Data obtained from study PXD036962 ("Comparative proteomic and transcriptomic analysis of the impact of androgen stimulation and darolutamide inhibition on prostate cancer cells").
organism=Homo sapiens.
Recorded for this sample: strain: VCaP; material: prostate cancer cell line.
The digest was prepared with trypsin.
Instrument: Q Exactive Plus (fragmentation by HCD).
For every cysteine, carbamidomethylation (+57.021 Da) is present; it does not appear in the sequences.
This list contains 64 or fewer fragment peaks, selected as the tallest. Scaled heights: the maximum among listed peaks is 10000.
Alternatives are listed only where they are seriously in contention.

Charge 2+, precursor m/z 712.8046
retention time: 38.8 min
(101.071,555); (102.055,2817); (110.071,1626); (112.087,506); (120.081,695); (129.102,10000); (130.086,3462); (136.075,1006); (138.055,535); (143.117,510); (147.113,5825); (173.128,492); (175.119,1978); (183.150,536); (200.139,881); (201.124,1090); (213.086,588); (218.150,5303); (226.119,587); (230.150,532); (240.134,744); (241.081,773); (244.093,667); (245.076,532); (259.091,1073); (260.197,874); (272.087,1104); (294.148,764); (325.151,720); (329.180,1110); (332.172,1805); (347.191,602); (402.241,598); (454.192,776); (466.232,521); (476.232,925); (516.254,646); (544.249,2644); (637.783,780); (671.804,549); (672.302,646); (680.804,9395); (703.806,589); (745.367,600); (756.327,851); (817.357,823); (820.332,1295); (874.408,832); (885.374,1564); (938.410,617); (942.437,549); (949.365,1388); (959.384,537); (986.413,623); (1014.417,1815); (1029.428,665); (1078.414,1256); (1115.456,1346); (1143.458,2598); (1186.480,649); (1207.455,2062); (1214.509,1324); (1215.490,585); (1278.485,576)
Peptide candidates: {"[Formyl]-FRPDM[Oxidation]EEEEAK": "80%"}
Fragment ions: 147.113 [y(1)]; 218.150 [y(2)]; 347.191 [y(3)]; 476.232 [y(4)]; 332.172 [b(2)]; 544.249 [b(4)]; 820.332 [b(6)]; 949.365 [b(7)]; 1078.414 [b(8)]; 1207.455 [b(9)]; 1278.485 [b(10)]; 129.102 [y(1)-H2O]; 130.086 [y(1)-NH3]; 200.139 [y(2)-H2O]; 201.124 [y(2)-NH3]; 329.180 [y(3)-H2O]; 817.357 [y(7)-CH4SO]; 1029.428 [y(9)-CH4SO]; 756.327 [b(6)-CH4SO]; 885.374 [b(7)-CH4SO]; 1014.417 [b(8)-CH4SO]; 1143.458 [b(9)-CH4SO]; 516.254 [a(4)]; 680.804 [parent-CH4SO²⁺]; 703.806 [parent-H2O²⁺]; 102.055 [E immonium]; 112.087 [R-NH3 immonium]; 120.081 [F immonium]